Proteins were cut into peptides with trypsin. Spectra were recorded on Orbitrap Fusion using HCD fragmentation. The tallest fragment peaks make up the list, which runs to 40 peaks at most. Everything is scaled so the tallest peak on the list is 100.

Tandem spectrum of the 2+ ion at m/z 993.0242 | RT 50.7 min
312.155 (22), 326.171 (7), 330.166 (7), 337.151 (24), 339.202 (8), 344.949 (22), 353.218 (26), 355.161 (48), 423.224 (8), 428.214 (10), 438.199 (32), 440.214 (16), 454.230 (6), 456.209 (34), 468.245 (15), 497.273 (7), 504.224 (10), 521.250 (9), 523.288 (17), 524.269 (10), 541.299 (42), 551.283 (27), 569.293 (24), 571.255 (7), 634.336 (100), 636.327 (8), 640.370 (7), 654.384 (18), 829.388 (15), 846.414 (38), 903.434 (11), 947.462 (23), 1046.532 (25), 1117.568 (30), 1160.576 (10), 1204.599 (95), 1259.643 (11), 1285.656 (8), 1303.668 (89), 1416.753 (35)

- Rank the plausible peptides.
  - [-17.0265]-QKDTLIVSAVTPDLNMTR [near certain]

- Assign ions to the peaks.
  634.336: y5
1204.599: y11
1303.668: y12
355.161: b3
541.299: a5
846.414: y7
1416.753: y13
456.209: b4
438.199: b4-18
1117.568: y10
551.283: b5-18
1046.532: y9
569.293: b5
337.151: b3-18
947.462: y8
312.155: int(DTL-18)
440.214: int(PDLN)
829.388: y7-17
504.224: y4-17
428.214: a4
521.250: y4
1285.656: y12-18
326.171: int(PDL)
330.166: int(DTL)
571.255: int(PDLNM)

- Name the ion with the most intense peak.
  m/z 634.336 is assigned as y5, that is, the last 5 residues (LNMTR), charge 1+.

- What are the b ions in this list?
  b3, b4 and b5.